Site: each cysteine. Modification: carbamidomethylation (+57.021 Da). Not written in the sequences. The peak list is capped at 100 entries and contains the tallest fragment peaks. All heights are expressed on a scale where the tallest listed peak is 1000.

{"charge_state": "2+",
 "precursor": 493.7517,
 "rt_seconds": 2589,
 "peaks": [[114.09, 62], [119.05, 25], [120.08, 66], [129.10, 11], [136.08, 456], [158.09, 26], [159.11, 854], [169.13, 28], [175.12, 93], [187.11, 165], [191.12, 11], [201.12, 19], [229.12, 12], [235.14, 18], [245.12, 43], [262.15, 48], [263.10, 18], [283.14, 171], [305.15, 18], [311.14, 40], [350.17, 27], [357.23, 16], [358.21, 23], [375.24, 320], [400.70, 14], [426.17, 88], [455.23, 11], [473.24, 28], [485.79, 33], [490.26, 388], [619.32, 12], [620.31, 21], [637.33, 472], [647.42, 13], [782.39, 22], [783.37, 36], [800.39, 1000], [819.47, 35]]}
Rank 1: SVYFDLSR [99%]
Calculated mass: 985.4869 Da; Precursor mass error: +2.0 ppm; Share of listed intensity explained: 94%; Protein match: Gamma-aminobutyric acid receptor subunit gamma-2 (GABRG2, P18507); Protein positions: 263-270; Protein's organism: Homo sapiens
Fragment annotation: 800.39 = y6+, 159.11 = a2+, 637.33 = y5+, 136.08 = imm(Y), 490.26 = y4+, 375.24 = y3+, 283.14 = int. YF-CO, 187.11 = b2+, 175.12 = y1+, 426.17 = int. YFD, 120.08 = imm(F), 262.15 = y2+, 245.12 = y2-NH3+, 311.14 = int. YF, 783.37 = y6-NH3+, 473.24 = y4-NH3+, 350.17 = b3+, 158.09 = y1-NH3+, 358.21 = y3-NH3+, 782.39 = y6-H2O+, 620.31 = y5-NH3+, 201.12 = int. LS, 263.10 = int. FD, 357.23 = y3-H2O+, 400.70 = y6++, 619.32 = y5-H2O+, 229.12 = int. DL

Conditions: The sample comes from Homo sapiens. MS/MS fragmentation: HCD.